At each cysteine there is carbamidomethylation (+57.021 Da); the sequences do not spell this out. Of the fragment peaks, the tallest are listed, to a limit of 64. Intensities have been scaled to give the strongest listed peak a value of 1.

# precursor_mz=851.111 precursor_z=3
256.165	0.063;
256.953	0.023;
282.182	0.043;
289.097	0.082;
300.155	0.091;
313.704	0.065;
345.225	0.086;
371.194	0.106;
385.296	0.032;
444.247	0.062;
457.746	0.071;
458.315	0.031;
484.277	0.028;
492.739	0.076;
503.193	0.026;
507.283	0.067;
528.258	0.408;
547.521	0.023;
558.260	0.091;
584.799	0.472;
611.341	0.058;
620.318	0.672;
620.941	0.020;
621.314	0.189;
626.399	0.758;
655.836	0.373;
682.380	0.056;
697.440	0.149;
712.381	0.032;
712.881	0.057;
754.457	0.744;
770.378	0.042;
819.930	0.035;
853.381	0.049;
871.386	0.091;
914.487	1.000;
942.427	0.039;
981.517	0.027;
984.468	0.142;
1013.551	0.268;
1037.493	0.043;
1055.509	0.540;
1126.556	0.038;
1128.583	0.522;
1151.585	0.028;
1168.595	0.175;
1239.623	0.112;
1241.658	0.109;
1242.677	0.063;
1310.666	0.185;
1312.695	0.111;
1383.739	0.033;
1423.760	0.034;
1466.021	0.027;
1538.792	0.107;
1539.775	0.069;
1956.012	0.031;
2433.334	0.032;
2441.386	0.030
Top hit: LPTDMPDTLALAALDVCGAPALVAR
Confidence: firm, 98%
Molecular formula: C111H187N29O35S2
Bonds covered: 15 of 24
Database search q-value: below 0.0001
Measured neutral mass: 2550.311 Da
Stretches of unproven order: L1-M5, P6-T8, P20-A21, V23-R25
Interpreted peaks:
y3	345.225
y4	458.315
y6	626.399
y6(2+)	313.704
y7	697.440
y8	754.457
y9	914.487
y9(2+)	457.746
y10	1013.551
y10(2+)	507.283
y11	1128.583
y12	1241.658
y13	1312.695
y14	1383.739
b5	558.260
b8	871.386
b9	984.468
b10	1055.509
b11	1168.595
b12	1239.623
b13	1310.666
b14	1423.760
b15	1538.792
b8-18	853.381
b10-18	1037.493
int. ALA	256.165
int. PAL	282.182
int. CGA	289.097
int. ALD	300.155
int. AALD	371.194
int. PDTLAL	611.341

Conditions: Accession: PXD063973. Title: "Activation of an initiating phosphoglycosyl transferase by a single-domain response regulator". Taxon: Myxococcus xanthus DK 1622. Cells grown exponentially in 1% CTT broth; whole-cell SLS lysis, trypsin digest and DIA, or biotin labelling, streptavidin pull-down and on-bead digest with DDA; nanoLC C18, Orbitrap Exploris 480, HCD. The sample: strain: DK1622 background; material: cells. The protease here was trypsin. Spectra were acquired by HCD fragmentation; the instrument was Orbitrap Exploris 480.